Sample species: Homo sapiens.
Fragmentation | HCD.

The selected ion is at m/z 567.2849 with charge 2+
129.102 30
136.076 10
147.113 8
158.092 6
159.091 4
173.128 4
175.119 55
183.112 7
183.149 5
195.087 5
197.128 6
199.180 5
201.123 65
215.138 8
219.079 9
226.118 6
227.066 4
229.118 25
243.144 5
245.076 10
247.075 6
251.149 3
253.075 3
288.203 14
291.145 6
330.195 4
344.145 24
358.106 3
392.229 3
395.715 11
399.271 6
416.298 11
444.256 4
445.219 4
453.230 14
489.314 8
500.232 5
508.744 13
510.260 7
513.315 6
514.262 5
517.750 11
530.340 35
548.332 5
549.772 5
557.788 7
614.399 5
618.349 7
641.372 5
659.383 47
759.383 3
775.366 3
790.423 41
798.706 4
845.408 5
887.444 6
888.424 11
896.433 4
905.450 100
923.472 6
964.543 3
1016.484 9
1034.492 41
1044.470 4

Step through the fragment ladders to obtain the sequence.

The precursor's neutral mass is 1132.555 Da, given m/z 567.2849 and charge 2+.

y ions in order from the C-terminus, measured from water plus a proton (19.018):
y1 175.119: +156.101 = R
y2 288.203: +113.084 = L/I
y3 416.298: +128.095 = K
y4 530.340: +114.042 = N
y5 659.383: +129.043 = E
y6 790.423: +131.040 = M
y7 905.450: +115.027 = D
y8 1034.492: +129.042 = E
The last y ion falls 99.07 short of MH+, which corresponds to V

Here is the b series, read from the N-terminus and starting from a proton (1.007):
b2 229.118: +228.111 = possibly D + L/I, or E + V, or M + P
b3 344.145: +115.027 = D

Assigned peptide VEDMENKIR, theoretical mass 1132.555 Da. The steps do not tell L from I, so the letters chosen there are not shown by the ladders.

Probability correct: 0.99
What each peak is:
158.092	y1-NH3
175.119	y1
201.123	a2
219.079	DM-CO internal
227.066	ED-H2O internal
229.118	b2
243.144	NK internal
245.076	ED internal
247.075	DM internal
288.203	y2
330.195	y5^2+
344.145	b3
395.715	y6^2+
399.271	y3-NH3
416.298	y3
453.230	y7^2+
508.744	y8-H2O^2+
513.315	y4-NH3
517.750	y8^2+
530.340	y4
641.372	y5-H2O
659.383	y5
790.423	y6
887.444	y7-H2O
888.424	y7-NH3
905.450	y7
1016.484	y8-H2O
1034.492	y8